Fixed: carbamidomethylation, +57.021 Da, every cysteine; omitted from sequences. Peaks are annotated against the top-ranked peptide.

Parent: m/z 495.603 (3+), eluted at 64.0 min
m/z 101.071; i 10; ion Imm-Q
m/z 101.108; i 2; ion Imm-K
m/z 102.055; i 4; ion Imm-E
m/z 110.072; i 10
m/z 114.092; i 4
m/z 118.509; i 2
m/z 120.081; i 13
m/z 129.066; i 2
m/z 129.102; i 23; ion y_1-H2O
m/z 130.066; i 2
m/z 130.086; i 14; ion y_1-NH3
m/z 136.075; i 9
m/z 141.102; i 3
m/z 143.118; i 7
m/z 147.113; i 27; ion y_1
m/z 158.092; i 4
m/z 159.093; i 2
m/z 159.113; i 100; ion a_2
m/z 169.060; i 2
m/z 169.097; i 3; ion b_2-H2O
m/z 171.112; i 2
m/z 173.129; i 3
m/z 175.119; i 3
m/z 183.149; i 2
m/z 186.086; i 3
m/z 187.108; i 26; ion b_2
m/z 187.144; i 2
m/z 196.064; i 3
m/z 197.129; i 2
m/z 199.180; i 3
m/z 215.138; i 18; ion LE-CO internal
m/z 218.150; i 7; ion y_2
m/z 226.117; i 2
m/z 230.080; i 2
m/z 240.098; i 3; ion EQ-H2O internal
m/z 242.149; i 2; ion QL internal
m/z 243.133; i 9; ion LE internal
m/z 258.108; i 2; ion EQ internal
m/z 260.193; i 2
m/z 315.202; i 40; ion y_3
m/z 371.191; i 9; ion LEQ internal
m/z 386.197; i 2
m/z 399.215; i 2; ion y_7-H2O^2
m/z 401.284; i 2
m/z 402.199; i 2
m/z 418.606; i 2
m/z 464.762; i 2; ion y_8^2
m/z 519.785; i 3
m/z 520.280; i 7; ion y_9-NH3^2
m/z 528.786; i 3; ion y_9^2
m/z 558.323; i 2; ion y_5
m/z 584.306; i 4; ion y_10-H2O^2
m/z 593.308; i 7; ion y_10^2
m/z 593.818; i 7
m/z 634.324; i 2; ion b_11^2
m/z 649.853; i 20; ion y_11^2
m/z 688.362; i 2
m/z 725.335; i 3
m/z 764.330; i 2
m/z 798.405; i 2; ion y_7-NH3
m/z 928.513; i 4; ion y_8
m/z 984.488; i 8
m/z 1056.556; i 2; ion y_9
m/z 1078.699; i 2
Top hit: SVLEQLQEKDPAK
Match confidence: 0.99
Modified residues: none; Molecular formula: C64H109N17O23; Cleavages seen: 8 of 12; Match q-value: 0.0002; Measured neutral mass: 1483.787 Da; Order not fixed by the main ion series: S1-V2, L6-E8, K9-D10

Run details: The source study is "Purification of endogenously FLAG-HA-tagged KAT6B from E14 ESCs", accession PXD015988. The sample comes from Mus musculus. Sample conditions: strain: E14 embryonic stem cells; material: nuclear extract; genotype: endogenous N-terminal FLAG-HA-tagged Kat6b; treatment: FLAG affinity purification, bait KAT6B; extract: anti-FLAG pull-down eluate, in-gel trypsin digest. Enzyme: trypsin. Measured on Orbitrap Fusion Lumos (HCD).